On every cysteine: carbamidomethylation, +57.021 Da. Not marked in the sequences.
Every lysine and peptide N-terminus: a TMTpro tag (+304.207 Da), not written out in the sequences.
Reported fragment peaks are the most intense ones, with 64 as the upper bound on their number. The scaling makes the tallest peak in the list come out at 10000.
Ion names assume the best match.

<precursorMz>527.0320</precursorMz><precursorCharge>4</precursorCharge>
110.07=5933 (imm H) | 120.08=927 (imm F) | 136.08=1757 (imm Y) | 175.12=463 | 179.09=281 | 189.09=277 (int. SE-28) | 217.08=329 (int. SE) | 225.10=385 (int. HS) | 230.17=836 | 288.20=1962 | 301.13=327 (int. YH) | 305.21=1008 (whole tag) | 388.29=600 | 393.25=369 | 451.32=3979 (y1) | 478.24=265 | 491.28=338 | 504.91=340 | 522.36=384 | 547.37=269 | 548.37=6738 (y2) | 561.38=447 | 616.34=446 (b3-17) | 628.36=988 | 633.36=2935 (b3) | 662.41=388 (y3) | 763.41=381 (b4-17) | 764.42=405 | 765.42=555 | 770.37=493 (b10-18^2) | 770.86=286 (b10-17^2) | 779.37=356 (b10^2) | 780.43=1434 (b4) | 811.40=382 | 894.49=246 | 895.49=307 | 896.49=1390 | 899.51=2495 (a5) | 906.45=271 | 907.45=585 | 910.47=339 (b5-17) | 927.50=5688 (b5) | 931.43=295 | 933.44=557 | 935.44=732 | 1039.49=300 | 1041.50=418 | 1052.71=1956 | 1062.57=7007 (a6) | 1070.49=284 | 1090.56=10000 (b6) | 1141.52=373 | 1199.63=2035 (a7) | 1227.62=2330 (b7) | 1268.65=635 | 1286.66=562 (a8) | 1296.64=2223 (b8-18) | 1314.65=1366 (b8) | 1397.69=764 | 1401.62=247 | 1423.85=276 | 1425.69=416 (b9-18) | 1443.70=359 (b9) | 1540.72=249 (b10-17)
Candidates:
#1 RGDFFYHSENPK (firm)
Molecular formula: C84[13C]14H143N21[15N]4O26; Calculated mass: 2104.0987 Da; Error: +0.1 ppm; Backbone bonds with an ion: 9 of 11; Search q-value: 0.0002; Source protein: Transmembrane protein 43 (Tmem43, Q9DBS1); Protein positions: 221-232; Protein's organism: Mus musculus; Order taken from the database: R1-D3

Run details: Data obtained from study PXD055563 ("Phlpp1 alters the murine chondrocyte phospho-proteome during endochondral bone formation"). Species: Mus musculus. Sample details: material: chondrocytes; extract: total protein (unenriched); fraction: 07. Digestion: trypsin. Acquisition was done on Orbitrap Fusion Lumos.